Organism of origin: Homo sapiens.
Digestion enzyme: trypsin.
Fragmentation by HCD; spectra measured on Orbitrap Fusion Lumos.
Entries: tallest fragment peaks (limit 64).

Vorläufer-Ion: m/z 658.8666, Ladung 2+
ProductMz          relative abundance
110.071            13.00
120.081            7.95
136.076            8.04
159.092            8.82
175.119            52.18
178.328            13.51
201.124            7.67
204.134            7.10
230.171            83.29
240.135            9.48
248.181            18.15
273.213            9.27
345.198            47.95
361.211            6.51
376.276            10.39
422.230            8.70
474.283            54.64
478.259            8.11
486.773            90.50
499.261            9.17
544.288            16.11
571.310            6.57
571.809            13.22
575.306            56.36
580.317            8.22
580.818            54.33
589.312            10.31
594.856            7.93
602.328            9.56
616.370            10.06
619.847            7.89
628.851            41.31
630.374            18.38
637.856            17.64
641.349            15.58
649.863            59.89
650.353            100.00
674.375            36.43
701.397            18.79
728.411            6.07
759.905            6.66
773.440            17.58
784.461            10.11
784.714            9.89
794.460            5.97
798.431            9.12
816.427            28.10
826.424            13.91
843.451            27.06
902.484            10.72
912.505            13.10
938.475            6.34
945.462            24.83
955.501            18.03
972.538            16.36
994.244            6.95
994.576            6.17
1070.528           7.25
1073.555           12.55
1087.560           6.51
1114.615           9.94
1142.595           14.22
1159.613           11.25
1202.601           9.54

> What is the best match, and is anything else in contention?
[TMT6plex]-N[Deamidated]NLRDWLR 0.90

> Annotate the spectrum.
  159.092 W immonium
  175.119 y1
  230.171 tag ion
  345.198 b1
  422.230 b5^2+
  474.283 y3
  478.259 y7-NH3^2+
  486.773 y7^2+
  499.261 internal-NLRD
  571.809 b7^2+
  589.312 y4
  649.863 prec-H2O^2+
  650.353 prec-NH3^2+
  826.424 b5-NH3
  843.451 b5
  955.501 y7-NH3
  972.538 y7

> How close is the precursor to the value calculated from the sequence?
Theory gives m/z 658.8673; the error is then -1.0 ppm.

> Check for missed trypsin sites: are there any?
Count: 1. Location: after R4.